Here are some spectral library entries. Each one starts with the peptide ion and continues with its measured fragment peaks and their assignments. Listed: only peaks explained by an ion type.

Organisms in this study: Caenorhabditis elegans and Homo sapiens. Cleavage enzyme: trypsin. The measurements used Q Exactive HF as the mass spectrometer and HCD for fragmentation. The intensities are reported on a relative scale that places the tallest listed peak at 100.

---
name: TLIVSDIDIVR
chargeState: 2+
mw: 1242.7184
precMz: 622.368
peaks:
- {mz: 86.097, intensity: 100, label: "Imm-L/I"}
- {mz: 158.093, intensity: 4, label: "y1-NH3"}
- {mz: 175.120, intensity: 20, label: "y1"}
- {mz: 185.165, intensity: 22, label: "int. IV-CO"}
- {mz: 187.108, intensity: 4, label: "int. VS"}
- {mz: 187.144, intensity: 46, label: "a2"}
- {mz: 197.129, intensity: 25, label: "b2-H2O"}
- {mz: 199.181, intensity: 9, label: "int. LI-CO"}
- {mz: 201.124, intensity: 15, label: "int. DI-CO"}
- {mz: 213.160, intensity: 10, label: "int. IV"}
- {mz: 215.139, intensity: 60, label: "b2"}
- {mz: 227.176, intensity: 5, label: "int. LI"}
- {mz: 229.119, intensity: 8, label: "int. DI"}
- {mz: 310.212, intensity: 29, label: "b3-H2O"}
- {mz: 328.224, intensity: 11, label: "b3"}
- {mz: 342.203, intensity: 10, label: "int. IDI"}
- {mz: 387.272, intensity: 5, label: "y3"}
- {mz: 399.297, intensity: 4, label: "a4"}
- {mz: 427.292, intensity: 3, label: "b4"}
- {mz: 615.381, intensity: 4, label: "y5"}
- {mz: 817.444, intensity: 50, label: "y7"}
- {mz: 916.510, intensity: 32, label: "y8"}
- {mz: 1029.599, intensity: 20, label: "y9"}
Assignment confidence: confident, 99%

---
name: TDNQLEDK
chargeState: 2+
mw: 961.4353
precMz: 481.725
peaks:
- {mz: 74.061, intensity: 47, label: "a1"}
- {mz: 84.045, intensity: 39, label: "Imm-E-H2O"}
- {mz: 84.081, intensity: 67, label: "Imm-K-NH3"}
- {mz: 86.097, intensity: 79, label: "Imm-L/I"}
- {mz: 87.056, intensity: 14, label: "Imm-N"}
- {mz: 88.040, intensity: 11, label: "Imm-D"}
- {mz: 101.072, intensity: 29, label: "Imm-Q"}
- {mz: 102.056, intensity: 28, label: "Imm-E"}
- {mz: 129.103, intensity: 100, label: "y1-H2O"}
- {mz: 130.087, intensity: 47, label: "y1-NH3"}
- {mz: 147.113, intensity: 87, label: "y1"}
- {mz: 189.087, intensity: 21, label: "a2"}
- {mz: 217.082, intensity: 22, label: "b2"}
- {mz: 244.130, intensity: 11, label: "y2-H2O"}
- {mz: 262.139, intensity: 16, label: "y2"}
- {mz: 373.173, intensity: 16, label: "y3-H2O"}
- {mz: 504.267, intensity: 14, label: "y4"}
Assignment confidence: fairly confident, 95%

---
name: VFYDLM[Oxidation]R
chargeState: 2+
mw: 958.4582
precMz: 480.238
peaks:
- {mz: 72.081, intensity: 47, label: "Imm-V"}
- {mz: 86.097, intensity: 33, label: "Imm-L/I"}
- {mz: 88.040, intensity: 2, label: "Imm-D"}
- {mz: 112.087, intensity: 2, label: "Imm-R-NH3"}
- {mz: 120.081, intensity: 100, label: "Imm-F"}
- {mz: 136.076, intensity: 18, label: "Imm-Y"}
- {mz: 175.119, intensity: 12, label: "y1"}
- {mz: 201.123, intensity: 5, label: "int. DL-CO"}
- {mz: 219.149, intensity: 45, label: "a2"}
- {mz: 229.118, intensity: 2, label: "int. DL"}
- {mz: 247.144, intensity: 9, label: "b2"}
- {mz: 279.097, intensity: 2, label: "int. YD"}
- {mz: 305.128, intensity: 2, label: "y2-NH3"}
- {mz: 322.153, intensity: 2, label: "y2"}
- {mz: 371.241, intensity: 16, label: "y3-CH4SO"}
- {mz: 392.180, intensity: 2, label: "int. YDL"}
- {mz: 435.240, intensity: 9, label: "y3"}
- {mz: 486.268, intensity: 10, label: "y4-CH4SO"}
- {mz: 550.265, intensity: 8, label: "y4"}
- {mz: 649.331, intensity: 39, label: "y5-CH4SO"}
- {mz: 713.329, intensity: 14, label: "y5"}
- {mz: 796.400, intensity: 13, label: "y6-CH4SO"}
- {mz: 860.391, intensity: 3, label: "y6"}
Assignment confidence: confident, 99%

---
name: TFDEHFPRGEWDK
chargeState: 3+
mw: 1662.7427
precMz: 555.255
peaks:
- {mz: 120.081, intensity: 52, label: "Imm-F"}
- {mz: 129.103, intensity: 26, label: "y1-H2O"}
- {mz: 130.086, intensity: 21, label: "y1-NH3"}
- {mz: 147.113, intensity: 31, label: "y1"}
- {mz: 159.090, intensity: 9, label: "Imm-W"}
- {mz: 221.129, intensity: 100, label: "a2"}
- {mz: 249.097, intensity: 7, label: "int. EH-H2O"}
- {mz: 249.124, intensity: 10, label: "b2"}
- {mz: 257.140, intensity: 7, label: "int. HF-CO"}
- {mz: 262.140, intensity: 8, label: "y2"}
- {mz: 263.103, intensity: 6, label: "int. FD"}
- {mz: 267.109, intensity: 10, label: "int. EH"}
- {mz: 285.133, intensity: 9, label: "int. HF"}
- {mz: 382.134, intensity: 24, label: "int. DEH"}
- {mz: 444.222, intensity: 5, label: "y7++"}
- {mz: 517.759, intensity: 9, label: "y8++"}
- {mz: 529.203, intensity: 9, label: "int. FDEH"}
- {mz: 586.285, intensity: 21, label: "y9++"}
- {mz: 641.801, intensity: 6, label: "y10-H2O++"}
- {mz: 650.806, intensity: 11, label: "y10++"}
- {mz: 708.320, intensity: 21, label: "y11++"}
- {mz: 741.333, intensity: 14, label: "int. PRGEWD"}
- {mz: 759.331, intensity: 8, label: "b12++"}
- {mz: 781.856, intensity: 7, label: "y12++"}
- {mz: 887.438, intensity: 27, label: "y7"}
- {mz: 1034.505, intensity: 14, label: "y8"}
Assignment confidence: confident, 99%